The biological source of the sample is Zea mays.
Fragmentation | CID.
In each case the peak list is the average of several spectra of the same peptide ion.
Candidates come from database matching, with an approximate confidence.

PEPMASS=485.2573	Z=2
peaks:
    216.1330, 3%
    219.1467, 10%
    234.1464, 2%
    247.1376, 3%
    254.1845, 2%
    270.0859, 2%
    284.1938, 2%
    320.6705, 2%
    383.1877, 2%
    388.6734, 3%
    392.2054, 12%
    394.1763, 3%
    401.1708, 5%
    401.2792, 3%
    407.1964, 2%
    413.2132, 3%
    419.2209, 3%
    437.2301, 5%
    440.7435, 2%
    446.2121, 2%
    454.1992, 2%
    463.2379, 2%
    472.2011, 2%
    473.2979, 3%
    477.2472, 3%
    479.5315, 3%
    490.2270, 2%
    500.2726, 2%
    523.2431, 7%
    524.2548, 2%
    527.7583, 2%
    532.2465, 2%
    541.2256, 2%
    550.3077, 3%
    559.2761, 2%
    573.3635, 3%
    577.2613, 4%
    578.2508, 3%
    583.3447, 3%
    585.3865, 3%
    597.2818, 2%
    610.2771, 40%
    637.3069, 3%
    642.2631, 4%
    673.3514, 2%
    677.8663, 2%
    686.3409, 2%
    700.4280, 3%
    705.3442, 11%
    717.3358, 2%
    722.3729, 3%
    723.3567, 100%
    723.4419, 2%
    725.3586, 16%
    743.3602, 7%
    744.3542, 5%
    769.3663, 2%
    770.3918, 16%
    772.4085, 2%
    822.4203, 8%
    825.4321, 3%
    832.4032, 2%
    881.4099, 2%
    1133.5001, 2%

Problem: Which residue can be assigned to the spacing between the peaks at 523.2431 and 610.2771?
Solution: With a residue mass of 87.0320, serine (S) matches the gap of 87.0340.

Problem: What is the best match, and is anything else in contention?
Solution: FVLSMSASK
P(correct): 99%

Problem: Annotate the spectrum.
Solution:
ion	m/z
y4	392.2054
y5	523.2431
y6	610.2771
y7	723.3567
y8	822.4203
b2	247.1376
y2-H2O	216.1330
y7-H2O	705.3442
a2	219.1467
y5 isotope	524.2548

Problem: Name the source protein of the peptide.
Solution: Cytochrome b-c1 complex subunit Rieske, mitochondrial (P49727), residues 135 to 143.